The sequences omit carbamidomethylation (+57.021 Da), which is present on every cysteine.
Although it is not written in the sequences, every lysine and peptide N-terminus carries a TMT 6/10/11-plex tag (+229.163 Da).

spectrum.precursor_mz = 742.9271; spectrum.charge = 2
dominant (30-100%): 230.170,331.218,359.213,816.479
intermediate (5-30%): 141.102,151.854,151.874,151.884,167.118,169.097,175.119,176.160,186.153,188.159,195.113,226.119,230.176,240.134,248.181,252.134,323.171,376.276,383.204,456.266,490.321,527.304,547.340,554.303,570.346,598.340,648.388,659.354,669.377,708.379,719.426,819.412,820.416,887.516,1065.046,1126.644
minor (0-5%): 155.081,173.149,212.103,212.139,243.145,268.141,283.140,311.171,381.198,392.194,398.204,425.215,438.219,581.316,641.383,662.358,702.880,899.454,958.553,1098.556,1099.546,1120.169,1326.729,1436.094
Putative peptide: EPAAAPATGNK
ID confidence: 0.99
Lower-ranked matches: none
Elemental formula: C59[13C]8H111N15[15N]2O20 | Theoretical neutral mass: 1483.8400 Da | Mass error: -0.3 ppm | Explained intensity: 59% | Cleavages seen: 10 of 10 | Measured neutral mass: 1483.840 Da | Stretches of unproven order: none
Ions assigned:
230.17  tag ion
359.21  b1
816.48  y6
331.22  a1
598.34  b4
240.13  int PAA
527.30  b3
376.28  y1
669.38  b5
547.34  y3
648.39  y4
456.27  b2
570.35  a4
719.43  y5
1126.64  y10
887.52  y7
490.32  y2
311.17  int PAAA
958.55  y8
641.38  a5

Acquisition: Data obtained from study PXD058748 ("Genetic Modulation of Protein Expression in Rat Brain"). Source organism: Rattus norvegicus. Sample details: material: whole brain. Protease for the digest: trypsin. These are HCD spectra acquired on Orbitrap Fusion.